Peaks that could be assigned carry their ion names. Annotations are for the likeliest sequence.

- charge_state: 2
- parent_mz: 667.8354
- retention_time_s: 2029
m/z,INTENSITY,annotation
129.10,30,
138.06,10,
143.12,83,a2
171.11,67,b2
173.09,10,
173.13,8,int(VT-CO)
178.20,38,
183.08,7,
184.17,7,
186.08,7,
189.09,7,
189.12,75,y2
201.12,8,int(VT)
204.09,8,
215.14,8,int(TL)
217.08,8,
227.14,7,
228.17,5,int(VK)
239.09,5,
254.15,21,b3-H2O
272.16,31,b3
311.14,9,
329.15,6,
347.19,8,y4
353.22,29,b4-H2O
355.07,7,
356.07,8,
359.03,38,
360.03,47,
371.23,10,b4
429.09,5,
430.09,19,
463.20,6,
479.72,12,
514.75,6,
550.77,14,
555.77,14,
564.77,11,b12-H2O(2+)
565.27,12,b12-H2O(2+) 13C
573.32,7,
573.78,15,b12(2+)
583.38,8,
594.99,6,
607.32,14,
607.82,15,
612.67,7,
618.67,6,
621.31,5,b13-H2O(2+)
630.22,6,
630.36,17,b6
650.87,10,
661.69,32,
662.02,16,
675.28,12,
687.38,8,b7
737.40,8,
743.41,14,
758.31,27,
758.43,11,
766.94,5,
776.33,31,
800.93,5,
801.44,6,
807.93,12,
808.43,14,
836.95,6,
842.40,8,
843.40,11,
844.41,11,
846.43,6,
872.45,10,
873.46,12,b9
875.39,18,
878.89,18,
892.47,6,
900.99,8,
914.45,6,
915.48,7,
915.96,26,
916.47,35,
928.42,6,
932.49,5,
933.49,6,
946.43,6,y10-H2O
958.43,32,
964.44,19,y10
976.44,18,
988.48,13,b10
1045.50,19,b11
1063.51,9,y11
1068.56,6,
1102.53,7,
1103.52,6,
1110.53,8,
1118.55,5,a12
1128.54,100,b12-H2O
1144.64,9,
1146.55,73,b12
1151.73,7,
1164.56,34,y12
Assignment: AVTVKMGADDGTLG
P(correct): 0.99
Modifications: none | Elemental formula: C55H95N15O21S | Theoretical neutral mass: 1333.6548 Da | Precursor error: +1.1 ppm | Matched intensity: 44% | Backbone bonds with an ion: 9 of 13 | Source protein: Plastocyanin (LOC112274486, A9RT82) | Location: 70-83 | Species: Physcomitrium patens

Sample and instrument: The sample originates from Physcomitrium patens. Sample details: material: gametophore; extract: endogenous peptides. Data were acquired on peptides that had not been treated with a protease. Instrument and fragmentation method: Q Exactive HF, HCD.